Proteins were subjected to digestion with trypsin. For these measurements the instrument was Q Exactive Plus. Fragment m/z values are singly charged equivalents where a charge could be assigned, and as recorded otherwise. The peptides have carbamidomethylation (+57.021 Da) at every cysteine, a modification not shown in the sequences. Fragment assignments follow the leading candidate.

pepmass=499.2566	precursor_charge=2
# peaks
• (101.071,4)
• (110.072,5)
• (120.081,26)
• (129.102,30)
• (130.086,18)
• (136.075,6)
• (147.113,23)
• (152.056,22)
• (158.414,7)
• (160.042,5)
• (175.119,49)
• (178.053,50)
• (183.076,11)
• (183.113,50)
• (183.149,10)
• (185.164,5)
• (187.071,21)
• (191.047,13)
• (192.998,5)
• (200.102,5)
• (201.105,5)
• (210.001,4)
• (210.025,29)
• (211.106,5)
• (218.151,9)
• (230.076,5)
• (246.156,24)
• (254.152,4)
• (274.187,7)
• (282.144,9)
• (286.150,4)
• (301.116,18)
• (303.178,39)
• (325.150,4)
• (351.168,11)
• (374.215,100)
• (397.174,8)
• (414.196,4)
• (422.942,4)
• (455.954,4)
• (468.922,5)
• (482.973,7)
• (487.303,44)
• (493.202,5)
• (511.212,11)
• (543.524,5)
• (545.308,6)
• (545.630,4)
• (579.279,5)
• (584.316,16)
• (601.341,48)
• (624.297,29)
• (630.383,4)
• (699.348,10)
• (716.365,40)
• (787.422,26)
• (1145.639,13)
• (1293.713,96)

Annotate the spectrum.
175.119 y(1); 303.178 y(2); 374.215 y(3); 487.303 y(4); 601.341 y(5); 716.365 y(6); 211.106 b(2); 282.144 b(3); 397.174 b(4); 511.212 b(5); 624.297 b(6); 286.150 y(2)-NH3; 584.316 y(5)-NH3; 699.348 y(6)-NH3; 493.202 b(5)-H2O; 183.113 a(2); 254.152 a(3); 187.071 int. AD; 200.102 int. AQ; 230.076 int. DN; 301.116 int. ADN; 414.196 int. ADNL; 101.071 Imm-Q

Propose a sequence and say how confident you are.
(pyro)-QVADNLAQR (almost certain, 99%)

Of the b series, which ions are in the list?
b2, b3, b4, b5 and b6.

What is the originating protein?
3-deoxy-manno-octulosonate cytidylyltransferase (kdsB, Q8XDG6), residues 111 to 119.

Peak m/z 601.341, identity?
Assignment for m/z 601.341: y(5), i.e. the last 5 residues (NLAQR), charge 1+.